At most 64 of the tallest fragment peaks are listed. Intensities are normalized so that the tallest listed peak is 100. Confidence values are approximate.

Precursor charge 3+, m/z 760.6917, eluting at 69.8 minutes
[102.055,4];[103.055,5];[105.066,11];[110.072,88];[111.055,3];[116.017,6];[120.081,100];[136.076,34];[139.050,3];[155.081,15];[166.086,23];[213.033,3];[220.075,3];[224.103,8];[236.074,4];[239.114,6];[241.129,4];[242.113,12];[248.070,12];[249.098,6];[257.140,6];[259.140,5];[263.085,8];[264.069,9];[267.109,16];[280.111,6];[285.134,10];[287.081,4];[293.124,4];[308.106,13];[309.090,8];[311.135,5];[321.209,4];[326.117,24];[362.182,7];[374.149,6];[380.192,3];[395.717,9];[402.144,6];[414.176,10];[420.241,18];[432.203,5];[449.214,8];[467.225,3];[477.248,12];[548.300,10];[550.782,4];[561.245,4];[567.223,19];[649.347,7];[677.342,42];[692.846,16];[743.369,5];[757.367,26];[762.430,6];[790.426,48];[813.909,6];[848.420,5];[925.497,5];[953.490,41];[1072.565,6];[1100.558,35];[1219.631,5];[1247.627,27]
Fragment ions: Imm-E 102.055, Imm-H 110.072, Imm-F 120.081, Imm-Y 136.076, int. PG 155.081, y1 166.086, int. SC[+57.0215]-CO 220.075, int. SPG-H2O 224.103, int. HE-CO 239.114, int. SPG 242.113, int. SC[+57.0215] 248.070, int. HE-H2O 249.098, int. FH-CO 257.140, int. HE 267.109, int. FH 285.134, y2-H2O 308.106, y2 326.117, int. HEL-H2O 362.182, int. HEL 380.192, int. PGSC[+57.0215] 402.144, int. FHE 414.176, b1 420.241, int. FFH 432.203, int. HELS 467.225, b2 548.300, int. FFHE 561.245, y5 567.223, a3 649.347, b3 677.342, b8++ 692.846, b9++ 757.367, a4 762.430, b4 790.426, b10++ 813.909, b11-H2O++ 848.420, a5 925.497, b5 953.490, a6 1072.565, b6 1100.558, a7 1219.631, b7 1247.627
Best candidate: [+304.2071]-DQELYFFHELSPGSC[+57.0215]F
Certainty: 0.99
Alternatives: none in contention
Molecular formula: C99[13C]7H147N21[15N]2O31S
Precursor mass error: +0.1 ppm
Matched intensity: 85%
Cleavages seen: 13 of 15
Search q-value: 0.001
Source protein: Threonine--tRNA ligase 1, cytoplasmic (TARS1, P26639)
Peptide ends: one end was not made by the enzyme

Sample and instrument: Sample source (organism): Homo sapiens. Time-resolved IMPRINTS-CETSA was used to profile changes in protein thermal stability and abundance in HEK293 cells treated with urolithin. Cells from three biological replicates treated with DMSO or urolithin for 30 min, 2 h, 6 h and 12 h were heated and multiplexed with TMT16 labels, and each multiplex was fractionated before LC-MS. Experimental condition: strain: HEK293; material: cells; fraction: 8. Proteolytic enzyme: trypsin. Acquisition details: instrument Q Exactive, fragmentation HCD.